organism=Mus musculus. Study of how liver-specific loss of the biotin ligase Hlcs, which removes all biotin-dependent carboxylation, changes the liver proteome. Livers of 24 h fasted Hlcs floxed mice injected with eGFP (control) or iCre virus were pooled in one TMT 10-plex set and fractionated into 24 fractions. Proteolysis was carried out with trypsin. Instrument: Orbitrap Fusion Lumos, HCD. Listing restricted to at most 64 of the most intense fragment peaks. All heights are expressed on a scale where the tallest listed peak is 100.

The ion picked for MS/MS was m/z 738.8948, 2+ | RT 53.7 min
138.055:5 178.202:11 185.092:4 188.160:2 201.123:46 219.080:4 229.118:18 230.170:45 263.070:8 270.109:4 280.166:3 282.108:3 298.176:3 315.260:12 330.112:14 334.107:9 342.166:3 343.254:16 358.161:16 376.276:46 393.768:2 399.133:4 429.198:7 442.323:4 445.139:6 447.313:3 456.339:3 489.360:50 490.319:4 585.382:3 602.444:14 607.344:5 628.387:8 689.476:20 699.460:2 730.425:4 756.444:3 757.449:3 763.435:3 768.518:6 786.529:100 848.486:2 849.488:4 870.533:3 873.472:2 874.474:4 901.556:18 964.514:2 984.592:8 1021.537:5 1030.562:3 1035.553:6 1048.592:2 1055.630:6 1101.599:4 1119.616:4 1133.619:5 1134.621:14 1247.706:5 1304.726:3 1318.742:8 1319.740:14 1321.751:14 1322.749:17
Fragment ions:
376.276: y1 +K[TMT6plex]
489.360: y2 +L
602.444: y3 +I
689.476: y4 +S
786.529: y5 +P
393.768: y5++
901.556: y6 +D
1048.592: y7 +M[Oxidation]
229.118: b2 +DI
358.161: b3 +E
429.198: b4 +A
768.518: y5-H2O
984.592: y7-CH4SO
1055.630: y8-CH4SO
201.123: a2
185.092: internal PS
219.080: internal AM[Oxidation]
263.070: internal M[Oxidation]D
280.166: internal PSI-H2O
298.176: internal PSI
334.107: internal AM[Oxidation]D
230.170: whole tag
Assignment: DIEAM[Oxidation]DPSILK[TMT6plex], probability 0.99
Modified residues: oxidation on M5 and a TMT 6/10/11-plex tag on K11; Chemical formula: C61[13C]4H110N13[15N]O22S; Monoisotopic mass: 1475.7744 Da; Cleavages seen: 9 of 10; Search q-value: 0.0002; From protein: Vesicle-fusing ATPase (Nsf, P46460); Precursor neutral mass: 1475.775 Da